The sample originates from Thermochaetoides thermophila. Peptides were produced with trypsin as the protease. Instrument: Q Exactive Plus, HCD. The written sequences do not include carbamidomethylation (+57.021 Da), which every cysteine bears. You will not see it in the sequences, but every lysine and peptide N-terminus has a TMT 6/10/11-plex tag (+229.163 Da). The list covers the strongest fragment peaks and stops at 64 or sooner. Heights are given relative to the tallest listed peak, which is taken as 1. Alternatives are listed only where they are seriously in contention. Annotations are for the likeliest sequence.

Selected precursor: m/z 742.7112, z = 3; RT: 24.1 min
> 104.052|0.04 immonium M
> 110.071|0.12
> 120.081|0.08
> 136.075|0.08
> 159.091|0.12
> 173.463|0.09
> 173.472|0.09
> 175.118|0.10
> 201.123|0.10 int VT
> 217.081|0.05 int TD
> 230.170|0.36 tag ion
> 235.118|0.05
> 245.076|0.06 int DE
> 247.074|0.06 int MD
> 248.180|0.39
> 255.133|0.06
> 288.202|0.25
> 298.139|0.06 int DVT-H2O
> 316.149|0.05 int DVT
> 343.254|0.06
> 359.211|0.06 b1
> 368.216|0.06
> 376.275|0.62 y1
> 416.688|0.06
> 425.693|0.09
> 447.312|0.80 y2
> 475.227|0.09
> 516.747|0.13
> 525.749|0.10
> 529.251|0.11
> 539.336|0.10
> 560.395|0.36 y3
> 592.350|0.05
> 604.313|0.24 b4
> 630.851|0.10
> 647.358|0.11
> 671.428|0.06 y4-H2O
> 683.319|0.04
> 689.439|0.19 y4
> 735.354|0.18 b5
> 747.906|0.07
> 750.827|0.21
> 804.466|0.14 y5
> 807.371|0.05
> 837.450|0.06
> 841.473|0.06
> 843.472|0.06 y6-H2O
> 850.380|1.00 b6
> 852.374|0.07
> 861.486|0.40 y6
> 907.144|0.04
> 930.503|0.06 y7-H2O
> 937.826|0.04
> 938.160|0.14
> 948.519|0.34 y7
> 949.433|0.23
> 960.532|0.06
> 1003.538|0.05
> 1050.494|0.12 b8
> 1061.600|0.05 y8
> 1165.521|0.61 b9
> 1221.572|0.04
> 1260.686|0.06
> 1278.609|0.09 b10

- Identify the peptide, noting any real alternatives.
  ESGTMDVTDLSGDELAK (confident)

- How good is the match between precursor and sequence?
  Against the calculated m/z of 742.7119, the error is -1.0 ppm.

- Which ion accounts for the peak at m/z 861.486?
  That peak, m/z 861.486, is y6: the last 6 residues (GDELAK), charge 1+.